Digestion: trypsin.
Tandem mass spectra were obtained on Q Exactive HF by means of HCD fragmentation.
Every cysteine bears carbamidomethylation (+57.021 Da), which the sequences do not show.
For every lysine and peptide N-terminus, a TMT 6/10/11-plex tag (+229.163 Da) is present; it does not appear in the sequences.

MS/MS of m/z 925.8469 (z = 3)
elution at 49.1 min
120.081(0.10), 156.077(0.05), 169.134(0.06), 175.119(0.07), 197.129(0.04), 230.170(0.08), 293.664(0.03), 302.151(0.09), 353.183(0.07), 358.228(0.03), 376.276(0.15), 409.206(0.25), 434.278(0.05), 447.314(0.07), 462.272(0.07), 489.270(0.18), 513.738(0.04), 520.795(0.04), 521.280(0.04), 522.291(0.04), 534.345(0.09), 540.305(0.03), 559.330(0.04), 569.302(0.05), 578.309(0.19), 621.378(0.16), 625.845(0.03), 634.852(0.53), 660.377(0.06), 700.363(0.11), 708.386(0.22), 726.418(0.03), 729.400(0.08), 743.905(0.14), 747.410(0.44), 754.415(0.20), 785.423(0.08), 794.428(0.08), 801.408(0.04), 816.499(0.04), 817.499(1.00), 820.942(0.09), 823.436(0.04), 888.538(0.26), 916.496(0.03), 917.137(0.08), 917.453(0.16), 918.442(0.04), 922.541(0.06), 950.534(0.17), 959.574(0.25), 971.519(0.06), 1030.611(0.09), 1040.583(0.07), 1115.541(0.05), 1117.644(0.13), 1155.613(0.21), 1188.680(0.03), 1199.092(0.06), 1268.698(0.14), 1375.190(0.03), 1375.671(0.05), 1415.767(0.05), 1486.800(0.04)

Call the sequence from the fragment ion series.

With a charge of 3+, the precursor at m/z 925.8469 amounts to 2774.519 Da as a neutral molecule.

The y ions, taken from the C-terminus, build up from water plus a proton (19.018):
y1 376.276: +357.258 = K(+229.16)
y2 447.314: +71.038 = A
y3 534.345: +87.031 = S
y4 621.378: +87.033 = S
y6 817.499: +196.121 = a gap that fits P + V (order open)
y7 888.538: +71.039 = A
y8 959.574: +71.036 = A
y9 1030.611: +71.037 = A
y10 1117.644: +87.033 = S
y11 1188.680: +71.036 = A
From the last y ion up to MH+: 1586.85 = a stretch that the mass alone does not identify

b series read N-terminus first; origin at a proton (1.007):
b(n) 559.330: +558.323 = a stretch that the mass alone does not identify
b(n) 660.377: +101.047 = T
b(n) 747.410: +87.033 = S
b(n) 1040.583: +293.173 = a gap that fits H + R (order open)
b(n) 1155.613: +115.030 = D
b(n) 1268.698: +113.085 = L/I
b(n) 1415.767: +147.069 = F
b(n) 1486.800: +71.033 = A

b 1486.800 plus y 1188.680 differs from the neutral mass plus two protons by 101.05 = T

From these steps alone: [558.323]TS[293.173]DLFATASAAA[196.121]SSAK. Any L could be I.

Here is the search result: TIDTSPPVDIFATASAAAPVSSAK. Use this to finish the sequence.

- (tmt)-TID: calculated 558.322, observed 558.323
- PPV: calculated 293.174, observed 293.173
- PV: calculated 196.121, observed 196.121
Calculated mass 2774.511 Da; observed 2774.519 Da.

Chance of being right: 99%
Fragment assignments: imm F 120.081, int PV-CO 169.134, int PV 197.129, tag ion 230.170, y1 376.276, int PPVD 409.206, y2 447.314, int PPVDI 522.291, y3 534.345, b3 559.330, y4 621.378, b4 660.377, b5-H2O 729.400, b5 747.410, y14++ 754.415, y6 817.499, y7 888.538, y8 959.574, y9 1030.611, b8 1040.583, y10 1117.644, b9 1155.613, y11 1188.680, b10 1268.698, b11 1415.767, b12 1486.800